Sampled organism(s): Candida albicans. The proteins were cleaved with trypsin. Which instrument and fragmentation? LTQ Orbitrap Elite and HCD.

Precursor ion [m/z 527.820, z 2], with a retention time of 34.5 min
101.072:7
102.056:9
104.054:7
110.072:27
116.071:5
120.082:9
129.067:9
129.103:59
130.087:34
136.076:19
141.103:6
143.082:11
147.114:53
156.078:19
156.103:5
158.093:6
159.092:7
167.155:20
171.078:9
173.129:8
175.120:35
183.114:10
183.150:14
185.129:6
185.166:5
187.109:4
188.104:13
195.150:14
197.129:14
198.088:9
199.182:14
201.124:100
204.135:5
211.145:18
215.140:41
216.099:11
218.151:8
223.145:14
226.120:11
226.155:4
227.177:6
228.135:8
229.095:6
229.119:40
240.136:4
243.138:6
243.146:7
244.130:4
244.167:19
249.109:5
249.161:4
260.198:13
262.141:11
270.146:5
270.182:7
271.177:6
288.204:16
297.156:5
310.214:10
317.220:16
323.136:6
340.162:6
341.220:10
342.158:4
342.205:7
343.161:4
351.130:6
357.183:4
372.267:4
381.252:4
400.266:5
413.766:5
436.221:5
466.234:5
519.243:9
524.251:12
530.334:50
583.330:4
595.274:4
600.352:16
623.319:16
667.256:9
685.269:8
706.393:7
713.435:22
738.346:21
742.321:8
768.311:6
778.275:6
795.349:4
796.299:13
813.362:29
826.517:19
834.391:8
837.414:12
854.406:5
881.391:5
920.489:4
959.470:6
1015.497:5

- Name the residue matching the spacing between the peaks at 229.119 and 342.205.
  Subtraction gives 113.086, which matches the residue mass of leucine or isoleucine (L/I) (113.084).

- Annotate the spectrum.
  - 147.114: y(1)
- 244.167: y(2)
- 372.267: y(3)
- 600.352: y(5)
- 713.435: y(6)
- 826.517: y(7)
- 413.766: y(7)²⁺
- 229.119: b(2)
- 342.205: b(3)
- 129.103: y(1)-H2O
- 130.087: y(1)-NH3
- 226.155: y(2)-H2O
- 583.330: y(5)-NH3
- 201.124: a(2)
- 341.220: internal-LLN

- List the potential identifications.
  DILLNNKPK
Confidence in the match: 0.99
Likely also present: NTVDVGYER [z=2] - y(1) 175.120, b(2) 216.099, y(4) 524.251, y(5) 623.319, y(6) 738.346, y(7) 837.414